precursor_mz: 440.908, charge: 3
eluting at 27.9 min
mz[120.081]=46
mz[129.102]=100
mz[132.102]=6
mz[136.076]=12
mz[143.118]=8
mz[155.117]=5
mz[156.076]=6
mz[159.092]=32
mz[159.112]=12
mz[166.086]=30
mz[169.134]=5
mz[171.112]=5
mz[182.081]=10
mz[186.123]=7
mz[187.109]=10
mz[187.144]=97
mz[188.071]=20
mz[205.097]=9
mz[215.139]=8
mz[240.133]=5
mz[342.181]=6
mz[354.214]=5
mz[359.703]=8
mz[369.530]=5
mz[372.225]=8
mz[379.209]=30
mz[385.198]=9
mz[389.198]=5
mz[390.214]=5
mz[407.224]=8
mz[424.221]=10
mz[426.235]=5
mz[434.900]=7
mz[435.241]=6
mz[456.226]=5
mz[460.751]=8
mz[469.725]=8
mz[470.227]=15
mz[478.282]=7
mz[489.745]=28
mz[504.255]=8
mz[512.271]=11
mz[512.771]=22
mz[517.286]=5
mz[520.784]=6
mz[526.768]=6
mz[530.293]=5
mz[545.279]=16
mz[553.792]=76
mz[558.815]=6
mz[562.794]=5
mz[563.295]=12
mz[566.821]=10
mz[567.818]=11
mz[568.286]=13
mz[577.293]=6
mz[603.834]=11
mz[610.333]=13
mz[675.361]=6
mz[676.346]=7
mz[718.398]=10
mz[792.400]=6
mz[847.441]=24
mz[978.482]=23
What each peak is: y1 205.10, y6 718.40, y6++ 359.70, y7 847.44, y7++ 424.22, y8 978.48, y8++ 489.75, y9++ 553.79, y9+++ 369.53, y10++ 610.33, y10+++ 407.22, b2 215.14, b10++ 558.82, y9-NH3++ 545.28, a2 187.14, p-H2O+++ 434.90, immonium W 159.09
Ranking:
1. TLKMESARKAW (99%)
Elemental formula: C58H97N17O16S
Calculated mass: 1319.7020 Da
Backbone bonds with an ion: 6 of 10
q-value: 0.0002
Source protein: Protein PRRC2B (PRRC2B, Q5JSZ5)
Neutral mass: 1319.702 Da

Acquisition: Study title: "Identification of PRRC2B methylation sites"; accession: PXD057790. The sample was taken from Homo sapiens. Anti-HA immunoprecipitation from HEK 293T cells; S-trap digestion with chymotrypsin, reduction and alkylation, Oasis HLB cleanup; nanoAcquity nanoLC on Q Exactive Plus, DDA Top10; Proteome Discoverer search for arginine methylation. Conditions of this sample: strain: HEK 293T; extract: chymotrypsin digest. The sample was digested using chymotrypsin. Fragmentation type: HCD.